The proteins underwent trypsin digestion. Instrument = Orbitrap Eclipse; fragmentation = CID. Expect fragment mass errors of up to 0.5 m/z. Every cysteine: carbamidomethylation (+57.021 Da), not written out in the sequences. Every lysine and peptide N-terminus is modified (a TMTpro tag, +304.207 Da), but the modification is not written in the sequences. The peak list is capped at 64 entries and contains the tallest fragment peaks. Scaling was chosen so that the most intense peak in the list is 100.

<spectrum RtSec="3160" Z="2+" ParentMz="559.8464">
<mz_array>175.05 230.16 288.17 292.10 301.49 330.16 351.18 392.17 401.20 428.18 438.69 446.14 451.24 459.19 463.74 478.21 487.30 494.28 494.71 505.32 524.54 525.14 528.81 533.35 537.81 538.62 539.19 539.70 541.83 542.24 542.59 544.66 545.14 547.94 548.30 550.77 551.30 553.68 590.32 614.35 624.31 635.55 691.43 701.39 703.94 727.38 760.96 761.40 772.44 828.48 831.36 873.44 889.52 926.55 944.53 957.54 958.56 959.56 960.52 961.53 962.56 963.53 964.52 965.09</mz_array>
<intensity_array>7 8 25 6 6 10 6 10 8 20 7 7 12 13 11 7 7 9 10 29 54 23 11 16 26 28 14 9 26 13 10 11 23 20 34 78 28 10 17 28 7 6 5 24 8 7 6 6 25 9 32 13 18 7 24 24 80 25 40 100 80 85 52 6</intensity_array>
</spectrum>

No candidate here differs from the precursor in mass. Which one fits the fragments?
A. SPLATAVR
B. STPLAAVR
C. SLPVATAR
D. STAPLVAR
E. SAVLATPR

(C)

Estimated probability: 99%
Interpreted peaks: 550.77 [prec-H2O++]; 505.32 [b2]; 614.35 [y6]; 772.44 [b5]; 701.39 [b4]; 944.53 [b7]; 873.44 [b6]; 330.16 [y3-NH3]; 392.17 [b1]; 401.20 [y4-NH3]; 175.05 [y1]; 926.55 [b7-H2O]; 487.30 [b2-H2O]; 727.38 [y7]